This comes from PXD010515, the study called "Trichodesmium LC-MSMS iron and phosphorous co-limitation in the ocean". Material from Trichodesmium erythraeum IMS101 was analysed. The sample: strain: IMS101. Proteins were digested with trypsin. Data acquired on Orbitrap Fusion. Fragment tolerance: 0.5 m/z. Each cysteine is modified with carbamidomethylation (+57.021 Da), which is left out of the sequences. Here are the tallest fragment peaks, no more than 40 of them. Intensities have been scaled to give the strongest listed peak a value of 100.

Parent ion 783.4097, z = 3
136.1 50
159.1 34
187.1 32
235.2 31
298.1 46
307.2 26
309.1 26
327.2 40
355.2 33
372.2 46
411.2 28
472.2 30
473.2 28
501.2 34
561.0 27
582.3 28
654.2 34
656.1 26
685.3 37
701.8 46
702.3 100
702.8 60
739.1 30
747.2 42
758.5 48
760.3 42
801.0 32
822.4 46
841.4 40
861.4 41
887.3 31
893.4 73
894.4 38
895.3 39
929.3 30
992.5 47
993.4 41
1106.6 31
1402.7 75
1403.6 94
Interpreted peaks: 472.2 -> y4; 685.3 -> y6; 822.4 -> y7; 893.4 -> y8; 992.5 -> y9; 1402.7 -> y13; 702.3 -> y13++; 758.5 -> y14++; 372.2 -> b3; 582.3 -> b5-NH3; 136.1 -> imm Y; 159.1 -> imm W; 894.4 -> y8 iso1
Top candidate: QGWQVAYLPEALVAHNVAPER
Posterior probability: 0.90
Modifications: none
Error: -0.0 ppm
Protein: Glycosyl transferase, family 2 (Tery_3433, Q10YZ8)
Residues: 204-224
Organism: Trichodesmium erythraeum
Residues whose order the peaks leave open: Q1-W3, Q4-Y7, P9-L12, N16-V17, A18-R21